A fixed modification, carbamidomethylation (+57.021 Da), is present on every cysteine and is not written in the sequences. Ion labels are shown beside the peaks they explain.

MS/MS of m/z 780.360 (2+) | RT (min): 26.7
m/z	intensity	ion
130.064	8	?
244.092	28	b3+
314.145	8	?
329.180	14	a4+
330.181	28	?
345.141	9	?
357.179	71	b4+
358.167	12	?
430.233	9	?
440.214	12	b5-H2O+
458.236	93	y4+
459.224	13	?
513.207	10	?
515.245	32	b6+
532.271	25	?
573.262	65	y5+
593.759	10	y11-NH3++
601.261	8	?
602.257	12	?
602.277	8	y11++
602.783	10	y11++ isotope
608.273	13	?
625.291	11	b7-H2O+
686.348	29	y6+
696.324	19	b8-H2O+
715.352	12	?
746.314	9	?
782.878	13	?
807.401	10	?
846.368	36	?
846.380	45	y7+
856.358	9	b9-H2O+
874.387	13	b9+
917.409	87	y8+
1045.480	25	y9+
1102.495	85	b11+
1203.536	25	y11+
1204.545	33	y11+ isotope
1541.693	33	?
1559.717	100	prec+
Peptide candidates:
1. AGDITGQACIDPDAR - 0.99
Modified residues: only the fixed ones | Elemental formula: C62H102N20O25S | Monoisotopic mass: 1558.7046 Da | Cleavages seen: 8 of 14 | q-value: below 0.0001 | Protein's organism: Caulobacter vibrioides | Order not fixed by the main ion series: A1-D3, T5-G6, P12-R15

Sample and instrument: Sample origin: Caulobacter vibrioides NA1000. Recorded for this sample: strain: NA1000; material: whole cells. Proteins were subjected to digestion with trypsin. The experiment used timsTOF Pro as its mass spectrometer.